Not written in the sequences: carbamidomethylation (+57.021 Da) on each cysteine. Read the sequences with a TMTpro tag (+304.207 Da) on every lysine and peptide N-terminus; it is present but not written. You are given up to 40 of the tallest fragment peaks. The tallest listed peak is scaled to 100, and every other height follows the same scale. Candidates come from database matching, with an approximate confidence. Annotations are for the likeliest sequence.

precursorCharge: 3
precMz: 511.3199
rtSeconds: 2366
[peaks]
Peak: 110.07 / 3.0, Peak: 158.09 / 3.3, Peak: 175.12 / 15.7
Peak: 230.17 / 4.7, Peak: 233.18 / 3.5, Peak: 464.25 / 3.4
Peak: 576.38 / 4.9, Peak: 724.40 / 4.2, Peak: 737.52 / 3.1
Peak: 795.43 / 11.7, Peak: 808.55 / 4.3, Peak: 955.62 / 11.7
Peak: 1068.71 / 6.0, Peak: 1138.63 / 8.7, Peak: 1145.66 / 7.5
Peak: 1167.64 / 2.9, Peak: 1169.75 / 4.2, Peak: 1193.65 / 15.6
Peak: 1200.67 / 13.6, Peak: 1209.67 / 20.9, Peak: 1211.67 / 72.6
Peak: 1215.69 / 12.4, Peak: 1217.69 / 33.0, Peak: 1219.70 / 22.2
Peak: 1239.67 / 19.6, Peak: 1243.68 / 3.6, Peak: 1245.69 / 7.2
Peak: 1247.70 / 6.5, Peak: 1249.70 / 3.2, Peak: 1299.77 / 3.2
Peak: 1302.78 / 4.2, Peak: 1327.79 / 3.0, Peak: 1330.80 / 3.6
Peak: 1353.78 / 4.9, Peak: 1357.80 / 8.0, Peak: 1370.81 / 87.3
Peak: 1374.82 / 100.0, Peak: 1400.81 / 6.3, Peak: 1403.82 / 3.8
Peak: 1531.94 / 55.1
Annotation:
y1 175.12
y4 464.25
y6 724.40
y7 795.43
b1 737.52
b2 808.55
b3 955.62
b4 1068.71
b5 1169.75
y1-17 158.09
b5-18(2+) 576.38
prec 1531.94
Likeliest peptide: KAFITSTR
Confidence: 90%
Mods: only the fixed ones
Intensity explained: 21%
Measured neutral mass: 1530.938 Da
Residues whose order the peaks leave open: S6-T7

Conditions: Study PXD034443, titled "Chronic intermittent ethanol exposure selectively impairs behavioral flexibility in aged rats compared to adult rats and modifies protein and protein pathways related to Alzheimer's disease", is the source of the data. Sample source (organism): Rattus norvegicus. Conditions of this sample: material: hippocampus; time: aged (70 weeks old at start); tmt mix: ethanol gavage and water gavage rats; fraction: 22. The proteins were cleaved with trypsin. Data were collected on Q Exactive HF.